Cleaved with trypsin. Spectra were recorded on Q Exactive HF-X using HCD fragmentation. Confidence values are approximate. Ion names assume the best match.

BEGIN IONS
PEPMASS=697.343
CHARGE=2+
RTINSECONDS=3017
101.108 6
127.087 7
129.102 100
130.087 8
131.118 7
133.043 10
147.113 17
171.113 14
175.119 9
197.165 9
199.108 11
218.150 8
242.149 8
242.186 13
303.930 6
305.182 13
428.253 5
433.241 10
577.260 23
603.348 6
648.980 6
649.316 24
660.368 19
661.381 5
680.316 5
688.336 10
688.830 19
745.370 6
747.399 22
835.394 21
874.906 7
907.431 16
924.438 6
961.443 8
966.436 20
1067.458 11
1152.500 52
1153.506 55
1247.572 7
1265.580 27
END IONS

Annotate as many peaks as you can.
ion	m/z
y(1)+ +K	147.113
y(2)+ +A	218.150
y(3)+ +S	305.182
y(4)+ +Q	433.241
y(6)+ +SE	649.316
y(7)+ +W	835.394
y(8)+ +M	966.436
y(10)+ +GE	1152.500
y(11)+ +L	1265.580
b(2)+ +KL	242.186
b(4)+ +GE	428.253
b(6)+ +MW	745.370
b(8)+ +SE	961.443
b(11)+ +QSA	1247.572
y(1)-H2O+	129.102
y(1)-NH3+	130.087
a(1)+	101.108
precursor-H2O++	688.336
precursor-NH3++	688.830
internal-LG	171.113
y(10)+ iso1	1153.506

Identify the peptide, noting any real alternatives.
KLGEMWSEQSAK, 99%

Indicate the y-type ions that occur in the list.
y1, y2, y3, y4, y6, y7, y8, y10 and y11.